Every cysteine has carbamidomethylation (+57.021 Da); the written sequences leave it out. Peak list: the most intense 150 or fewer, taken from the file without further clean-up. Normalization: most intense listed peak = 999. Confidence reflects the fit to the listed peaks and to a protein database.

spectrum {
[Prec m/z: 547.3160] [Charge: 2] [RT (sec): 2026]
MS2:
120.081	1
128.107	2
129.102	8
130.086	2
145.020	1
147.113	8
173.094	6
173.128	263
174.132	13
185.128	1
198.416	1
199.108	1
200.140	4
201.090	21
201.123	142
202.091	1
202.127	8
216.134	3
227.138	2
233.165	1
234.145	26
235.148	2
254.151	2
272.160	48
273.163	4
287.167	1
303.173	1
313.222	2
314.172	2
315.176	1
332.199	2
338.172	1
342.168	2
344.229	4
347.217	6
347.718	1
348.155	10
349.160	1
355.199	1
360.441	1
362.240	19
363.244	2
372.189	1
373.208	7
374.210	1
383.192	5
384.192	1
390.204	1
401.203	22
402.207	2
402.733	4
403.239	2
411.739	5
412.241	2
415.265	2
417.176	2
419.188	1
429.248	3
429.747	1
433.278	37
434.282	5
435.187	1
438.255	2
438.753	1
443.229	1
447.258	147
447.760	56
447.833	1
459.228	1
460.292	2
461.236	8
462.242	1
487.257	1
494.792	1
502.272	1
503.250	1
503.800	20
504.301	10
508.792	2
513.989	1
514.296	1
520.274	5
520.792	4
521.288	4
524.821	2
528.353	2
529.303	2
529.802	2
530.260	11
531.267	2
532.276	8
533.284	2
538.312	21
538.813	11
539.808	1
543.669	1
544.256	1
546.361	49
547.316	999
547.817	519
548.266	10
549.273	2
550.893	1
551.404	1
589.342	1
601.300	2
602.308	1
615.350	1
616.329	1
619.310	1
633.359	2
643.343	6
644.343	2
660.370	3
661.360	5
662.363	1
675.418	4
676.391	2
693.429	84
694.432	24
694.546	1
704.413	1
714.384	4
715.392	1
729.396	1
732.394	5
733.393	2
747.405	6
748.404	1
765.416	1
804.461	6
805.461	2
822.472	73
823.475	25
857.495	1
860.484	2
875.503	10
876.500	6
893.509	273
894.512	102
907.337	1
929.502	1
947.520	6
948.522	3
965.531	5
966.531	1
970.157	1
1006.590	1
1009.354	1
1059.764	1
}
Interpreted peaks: 147.113 (y1 +K) | 234.145 (y2 +S) | 362.240 (y3 +K) | 433.278 (y4 +A) | 693.429 (y6 +FL) | 347.217 (y6^2) | 822.472 (y7 +E) | 411.739 (y7^2) | 893.509 (y8 +A) | 447.258 (y8^2) | 1006.590 (y9 +I) | 503.800 (y9^2) | 201.123 (b2 +SI) | 272.160 (b3 +A) | 401.203 (b4 +E) | 661.360 (b6 +FL) | 732.394 (b7 +A) | 860.484 (b8 +K) | 947.520 (b9 +S) | 129.102 (y1-H2O) | 130.086 (y1-NH3) | 216.134 (y2-H2O) | 344.229 (y3-H2O) | 415.265 (y4-H2O) | 528.353 (y5-H2O) | 675.418 (y6-H2O) | 804.461 (y7-H2O) | 402.733 (y7-H2O^2) | 875.503 (y8-H2O) | 438.255 (y8-H2O^2) | 494.792 (y9-H2O^2) | 254.151 (b3-H2O) | 383.192 (b4-H2O) | 530.260 (b5-H2O) | 643.343 (b6-H2O) | 714.384 (b7-H2O) | 929.502 (b9-H2O) | 173.128 (a2) | 373.208 (a4) | 633.359 (a6) | 538.312 (parent-H2O^2) | 547.316 (parent^2) | 185.128 (int(IA)) | 200.140 (int(AK)) | 313.222 (int(LAK)) | 314.172 (int(IAE)) | 332.199 (int(FLA)) | 348.155 (int(AEF)) | 372.189 (int(EFL-H2O)) | 390.204 (int(EFL)) | 460.292 (int(FLAK)) | 461.236 (int(IAEF)) | 120.081 (imm(F)) | 174.132 (a2 isotope) | 202.127 (b2 isotope) | 235.148 (y2 isotope) | 273.163 (b3 isotope) | 347.718 (y6^2 isotope) | 349.160 (int(AEF) isotope) | 363.244 (y3 isotope) | 374.210 (a4 isotope) | 384.192 (b4-H2O isotope) | 402.207 (b4 isotope) | 412.241 (y7^2 isotope) | 434.282 (y4 isotope) | 438.753 (y8-H2O^2 isotope) | 447.760 (y8^2 isotope) | 462.242 (int(IAEF) isotope) | 504.301 (y9^2 isotope) | 531.267 (b5-H2O isotope) | 538.813 (parent-H2O^2 isotope) | 547.817 (parent^2 isotope) | 644.343 (b6-H2O isotope) | 662.363 (b6 isotope) | 694.432 (y6 isotope) | 715.392 (b7-H2O isotope) | 733.393 (b7 isotope) | 805.461 (y7-H2O isotope) | 823.475 (y7 isotope) | 876.500 (y8-H2O isotope) | 894.512 (y8 isotope) | 948.522 (b9 isotope)
Ranking: {"SIAEFLAKSK": "firm, 99%"}
Modified residues: none; Formula: C50H84N12O15; Precursor error: -0.4 ppm; Explained intensity: 94%; Observed mass: 1092.617 Da

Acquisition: Recorded for this sample: run type: standard. MS2 fragmentation method: HCD. Origin: chemical peptide synthesis.